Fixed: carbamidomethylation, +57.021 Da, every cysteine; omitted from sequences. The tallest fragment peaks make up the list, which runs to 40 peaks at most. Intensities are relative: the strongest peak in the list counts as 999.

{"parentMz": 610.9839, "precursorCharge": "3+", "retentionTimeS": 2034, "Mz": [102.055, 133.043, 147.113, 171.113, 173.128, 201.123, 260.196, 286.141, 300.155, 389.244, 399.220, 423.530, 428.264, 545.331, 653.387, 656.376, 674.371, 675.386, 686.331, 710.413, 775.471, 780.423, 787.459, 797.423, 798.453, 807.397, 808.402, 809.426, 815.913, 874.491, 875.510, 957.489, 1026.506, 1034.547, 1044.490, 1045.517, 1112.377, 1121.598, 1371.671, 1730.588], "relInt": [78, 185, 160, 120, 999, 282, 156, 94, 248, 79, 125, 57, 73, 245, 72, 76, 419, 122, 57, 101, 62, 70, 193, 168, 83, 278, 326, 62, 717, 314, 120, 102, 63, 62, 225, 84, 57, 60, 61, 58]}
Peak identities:
* 147.11 = y1 +K
* 260.20 = y2 +I
* 389.24 = y3 +E
* 545.33 = y5 +GV
* 674.37 = y6 +E
* 787.46 = y7 +L
* 874.49 = y8 +S
* 815.91 = y15^2
* 201.12 = b2 +SL
* 428.26 = b4 +AR
* 797.42 = b8
* 399.22 = b8^2
* 1044.49 = b10 +CS
* 807.40 = y15-NH3^2
* 173.13 = a2
* 286.14 = int EGV
* 300.16 = int LEG
* 102.06 = imm. E
* 133.04 = imm. C(cam)
Proposed sequence: SLARPQGSCSLEGVEIK
Estimated confidence: confident, 99%
Modified residues: only the fixed ones | Molecular formula: C76H131N23O27S | Error: -0.4 ppm | Intensity explained: 73% | Cleavages seen: 10 of 16 | Source protein: Complement factor B (CFB, P00751)

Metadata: Sample source (organism): Homo sapiens. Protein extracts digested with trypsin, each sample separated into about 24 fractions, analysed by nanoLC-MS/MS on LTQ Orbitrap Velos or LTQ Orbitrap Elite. The spectra were recorded with HCD fragmentation.